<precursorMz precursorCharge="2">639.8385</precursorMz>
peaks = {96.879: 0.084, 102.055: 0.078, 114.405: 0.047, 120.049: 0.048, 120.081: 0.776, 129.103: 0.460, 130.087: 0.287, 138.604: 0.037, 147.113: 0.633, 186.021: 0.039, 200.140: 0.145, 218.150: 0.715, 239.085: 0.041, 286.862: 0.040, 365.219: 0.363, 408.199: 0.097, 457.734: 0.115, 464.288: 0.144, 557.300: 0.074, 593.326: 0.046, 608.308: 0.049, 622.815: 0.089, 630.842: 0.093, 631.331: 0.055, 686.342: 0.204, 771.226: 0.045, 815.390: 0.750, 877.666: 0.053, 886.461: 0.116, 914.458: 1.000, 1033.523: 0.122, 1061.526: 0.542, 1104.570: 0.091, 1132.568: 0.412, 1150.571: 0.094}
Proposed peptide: (+57.02)-RLTEEEVFAK, 0.35; RLTE(+57.02)EEVFAK, 0.30; RLTEE(+57.02)EVFAK, 0.05
Matched peaks under the best match: 147.113 [y1], 218.150 [y2], 365.219 [y3], 464.288 [y4], 593.326 [y5], 557.300 [b4], 686.342 [b5], 815.390 [b6], 408.199 [b6 2+], 914.458 [b7], 457.734 [b7 2+], 1061.526 [b8], 1132.568 [b9], 129.103 [y1-H2O], 130.087 [y1-NH3], 200.140 [y2-H2O], 886.461 [a7], 1104.570 [a9], 631.331 [p-NH3 2+], 102.055 [Imm-E], 120.081 [Imm-F]

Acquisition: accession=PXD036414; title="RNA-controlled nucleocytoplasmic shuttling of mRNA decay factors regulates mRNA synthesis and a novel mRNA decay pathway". Derived from Saccharomyces cerevisiae. FLAG-tagged Xrn1 interactome affinity purified from yeast, separated by SDS-PAGE, in-gel trypsin digestion, LC-MS/MS on Q Exactive. The sample: treatment: anti-FLAG pull-down (bait Xrn1-FLAG); extract: SDS-PAGE in-gel tryptic digest. The protease here was trypsin. Fragment spectra were generated by HCD and measured on Q Exactive.